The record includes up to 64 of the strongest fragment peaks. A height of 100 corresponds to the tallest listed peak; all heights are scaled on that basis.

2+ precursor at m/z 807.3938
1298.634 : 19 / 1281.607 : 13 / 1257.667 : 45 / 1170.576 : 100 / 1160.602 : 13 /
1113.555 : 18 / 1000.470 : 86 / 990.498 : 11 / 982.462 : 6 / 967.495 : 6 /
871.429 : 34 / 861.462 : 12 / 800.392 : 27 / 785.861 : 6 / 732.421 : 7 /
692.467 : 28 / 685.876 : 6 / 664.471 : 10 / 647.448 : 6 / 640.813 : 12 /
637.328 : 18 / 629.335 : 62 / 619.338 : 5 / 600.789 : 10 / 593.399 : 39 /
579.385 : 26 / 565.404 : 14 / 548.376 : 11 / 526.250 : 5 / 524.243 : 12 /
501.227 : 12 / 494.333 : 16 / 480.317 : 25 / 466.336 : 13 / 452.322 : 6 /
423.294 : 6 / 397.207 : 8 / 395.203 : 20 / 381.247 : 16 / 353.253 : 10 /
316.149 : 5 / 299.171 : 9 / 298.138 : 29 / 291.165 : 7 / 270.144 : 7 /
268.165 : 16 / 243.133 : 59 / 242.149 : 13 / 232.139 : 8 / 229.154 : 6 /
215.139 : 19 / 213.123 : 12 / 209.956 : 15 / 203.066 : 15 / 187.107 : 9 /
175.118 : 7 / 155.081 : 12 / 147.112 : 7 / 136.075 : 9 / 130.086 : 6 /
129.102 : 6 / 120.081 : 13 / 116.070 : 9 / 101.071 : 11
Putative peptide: DSLQGIEAYLEYGR [0.99]
Modified residues: none | Formula: C71H108N18O25 | Mass error: -0.2 ppm | Share of listed intensity explained: 51% | Protein: Chloride intracellular channel exc-4-like (LOC116305270, A0A6P8IYY3) | Protein positions: 199-212 | Observed mass: 1612.773 Da | Cleavage: one end was not made by the enzyme | Order not fixed by the main ion series: D1-S2
Annotated peaks: 175.118 [y1] | 232.139 [y2] | 395.203 [y3] | 524.243 [y4] | 637.328 [y5] | 800.392 [y6] | 871.429 [y7] | 1000.470 [y8] | 1113.555 [y9] | 1170.576 [y10] | 1298.634 [y11] | 203.066 [b2] | 316.149 [b3] | 501.227 [b5] | 982.462 [y8-H2O] | 1281.607 [y11-NH3] | 640.813 [y11-H2O 2+] | 298.138 [b3-H2O] | 215.139 [internal-IE-CO] | 242.149 [internal-LQ] | 243.133 [internal-IE] | 299.171 [internal-LQG] | 101.071 [imm Q] | 136.075 [imm Y]

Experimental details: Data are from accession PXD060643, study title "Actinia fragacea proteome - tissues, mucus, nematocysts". The sample was obtained from Actinia fragacea. The sample: extract: SDT buffer protein extract, trypsin digest. The sample was digested using trypsin. Measured on Q Exactive HF.